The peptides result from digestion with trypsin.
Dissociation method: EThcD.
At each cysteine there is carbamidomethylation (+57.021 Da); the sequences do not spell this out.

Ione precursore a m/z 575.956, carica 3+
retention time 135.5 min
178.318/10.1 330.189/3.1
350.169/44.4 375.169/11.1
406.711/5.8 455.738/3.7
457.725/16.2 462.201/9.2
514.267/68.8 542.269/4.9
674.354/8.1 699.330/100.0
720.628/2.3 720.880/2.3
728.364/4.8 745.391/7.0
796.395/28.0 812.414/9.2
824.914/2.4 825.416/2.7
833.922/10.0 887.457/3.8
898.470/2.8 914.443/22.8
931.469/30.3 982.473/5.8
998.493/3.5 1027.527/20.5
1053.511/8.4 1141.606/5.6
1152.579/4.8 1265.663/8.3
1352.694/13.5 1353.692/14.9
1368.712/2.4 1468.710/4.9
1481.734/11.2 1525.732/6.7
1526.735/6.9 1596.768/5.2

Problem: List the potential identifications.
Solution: MPESLVAWLPDPDGAK [0.99]

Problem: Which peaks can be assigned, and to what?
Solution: [(699.330, "y7"), (350.169, "y7++"), (812.414, "y8 +L"), (406.711, "y8++"), (998.493, "y9 +W"), (1368.712, "y13"), (796.395, "z8"), (982.473, "z9 +W"), (1053.511, "z10 +A"), (1152.579, "z11 +V"), (1265.663, "z12 +L"), (1352.694, "z13 +S"), (1481.734, "z14 +E"), (728.364, "b7"), (914.443, "b8 +W"), (1027.527, "b9 +L"), (375.169, "c3 +MPE"), (462.201, "c4 +S"), (674.354, "c6 +LV"), (745.391, "c7 +A"), (931.469, "c8 +W"), (1141.606, "c10 +LP"), (1353.692, "c12 +DP"), (1468.710, "c13 +D"), (1525.732, "c14 +G"), (1596.768, "c15 +A"), (1526.735, "c14 M+1")]

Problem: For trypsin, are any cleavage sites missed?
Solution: No missed cleavages.

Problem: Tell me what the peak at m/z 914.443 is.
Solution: The peak at m/z 914.443 comes from b8, that is, the first 8 residues (MPESLVAW), charge 1+.

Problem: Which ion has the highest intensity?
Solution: The ion y7 gives the peak at m/z 699.330; it corresponds to the last 7 residues (PDPDGAK), charge 1+.

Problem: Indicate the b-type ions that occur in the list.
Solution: b7, b8 and b9.